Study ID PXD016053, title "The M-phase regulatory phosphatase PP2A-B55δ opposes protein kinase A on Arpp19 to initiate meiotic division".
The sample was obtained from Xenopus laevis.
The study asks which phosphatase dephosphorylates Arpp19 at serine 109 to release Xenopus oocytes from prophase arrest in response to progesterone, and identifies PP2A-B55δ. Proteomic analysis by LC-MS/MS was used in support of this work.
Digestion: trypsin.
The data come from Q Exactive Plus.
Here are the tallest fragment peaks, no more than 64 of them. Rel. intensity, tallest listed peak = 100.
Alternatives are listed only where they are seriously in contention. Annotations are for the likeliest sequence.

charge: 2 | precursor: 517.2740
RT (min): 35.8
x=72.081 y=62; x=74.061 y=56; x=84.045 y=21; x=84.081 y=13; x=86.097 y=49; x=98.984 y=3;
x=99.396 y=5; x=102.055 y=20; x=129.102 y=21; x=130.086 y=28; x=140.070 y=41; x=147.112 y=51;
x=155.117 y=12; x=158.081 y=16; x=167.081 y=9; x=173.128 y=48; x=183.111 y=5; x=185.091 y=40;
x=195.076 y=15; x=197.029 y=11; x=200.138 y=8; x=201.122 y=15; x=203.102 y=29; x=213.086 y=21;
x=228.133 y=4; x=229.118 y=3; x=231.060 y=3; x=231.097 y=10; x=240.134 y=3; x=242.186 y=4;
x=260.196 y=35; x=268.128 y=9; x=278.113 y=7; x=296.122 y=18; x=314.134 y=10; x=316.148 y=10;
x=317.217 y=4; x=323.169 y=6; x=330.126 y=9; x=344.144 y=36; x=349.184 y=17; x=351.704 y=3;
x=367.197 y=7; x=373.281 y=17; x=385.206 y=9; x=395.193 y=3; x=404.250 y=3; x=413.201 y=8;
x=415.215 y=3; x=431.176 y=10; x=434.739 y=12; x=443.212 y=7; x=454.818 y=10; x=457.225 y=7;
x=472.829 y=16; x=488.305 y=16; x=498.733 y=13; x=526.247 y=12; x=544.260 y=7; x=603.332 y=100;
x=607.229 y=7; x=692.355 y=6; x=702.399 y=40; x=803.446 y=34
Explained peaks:
| m/z | ion |
|---|---|
| 603.332 | y5 |
| 72.081 | immonium V |
| 74.061 | immonium T |
| 147.112 | y1 |
| 86.097 | immonium L/I |
| 173.128 | internal TV-28 |
| 702.399 | y6 |
| 344.144 | internal DDL |
| 260.196 | y2 |
| 803.446 | y7 |
| 203.102 | a2 |
| 130.086 | y1-17 |
| 129.102 | y1-18 |
| 213.086 | b2-18 |
| 84.045 | immonium E-18 |
| 102.055 | a1 |
| 373.281 | y3 |
| 488.305 | y4 |
| 201.122 | internal TV |
| 84.081 | immonium K-17 |
| 314.134 | b3-18 |
| 231.097 | b2 |
| 316.148 | internal TVD |
| 431.176 | internal TVDD |
| 330.126 | internal VDD |
| 413.201 | b4-18 |
| 457.225 | internal DDLI |
| 443.212 | internal VDDL |
| 183.111 | internal TV-18 |
| 242.186 | y2-18 |
| 229.118 | internal DL |
| 231.060 | internal DD |
| 351.704 | y6^2 |
Candidate: ETTVDDLIK
Reliability: very strong
Calculated mass: 1032.5339 Da
Bond coverage: 7 of 8
Protein's organism: Xenopus laevis
Residues the ladder does not order: E1-T2